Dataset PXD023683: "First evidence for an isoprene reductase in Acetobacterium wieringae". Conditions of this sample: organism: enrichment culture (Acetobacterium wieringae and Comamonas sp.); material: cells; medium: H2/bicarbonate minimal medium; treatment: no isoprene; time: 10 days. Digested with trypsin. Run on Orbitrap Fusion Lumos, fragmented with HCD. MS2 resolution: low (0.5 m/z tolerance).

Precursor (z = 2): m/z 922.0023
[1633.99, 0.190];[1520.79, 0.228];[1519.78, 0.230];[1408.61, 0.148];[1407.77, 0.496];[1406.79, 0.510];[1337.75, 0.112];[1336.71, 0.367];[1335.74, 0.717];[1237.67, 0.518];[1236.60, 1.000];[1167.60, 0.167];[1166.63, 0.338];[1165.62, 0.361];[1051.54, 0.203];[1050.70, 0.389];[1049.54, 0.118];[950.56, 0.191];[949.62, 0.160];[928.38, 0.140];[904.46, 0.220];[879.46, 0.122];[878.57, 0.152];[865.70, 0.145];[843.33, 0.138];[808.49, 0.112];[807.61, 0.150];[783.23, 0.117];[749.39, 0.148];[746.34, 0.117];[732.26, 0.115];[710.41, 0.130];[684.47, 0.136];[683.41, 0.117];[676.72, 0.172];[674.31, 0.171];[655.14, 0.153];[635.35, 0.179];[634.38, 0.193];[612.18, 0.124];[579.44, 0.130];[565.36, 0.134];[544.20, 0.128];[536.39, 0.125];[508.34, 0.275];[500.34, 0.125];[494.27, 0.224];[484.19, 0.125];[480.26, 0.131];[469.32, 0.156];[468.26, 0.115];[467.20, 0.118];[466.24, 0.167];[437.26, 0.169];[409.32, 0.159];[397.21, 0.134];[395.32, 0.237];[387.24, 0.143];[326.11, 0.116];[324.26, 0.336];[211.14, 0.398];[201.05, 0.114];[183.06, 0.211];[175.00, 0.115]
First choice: LPLLAVADTAEDAQFLR
Match confidence: 0.99
Mods: none
Molecular formula: C83H135N21O26
Backbone bonds with an ion: 13 of 16
Neutral mass: 1841.990 Da
Order not shown by the fragments: A13-L16
Ions assigned: y1 at 175.00, a2 at 183.06, b2 at 211.14, b3 at 324.26, a4 at 409.32, b4 at 437.26, b5 at 508.34, a6 at 579.44, y5 at 634.38, y6 at 749.39, y16^2+ at 865.70, y7 at 878.57, y8 at 949.62, y9 at 1050.70, y9 M+1 at 1051.54, y10 at 1165.62, y11 at 1236.60, y11 M+1 at 1237.67, y12 at 1335.74, y12 M+1 at 1336.71, y13 at 1406.79, y13 M+1 at 1407.77, y14 at 1519.78, y14 M+1 at 1520.79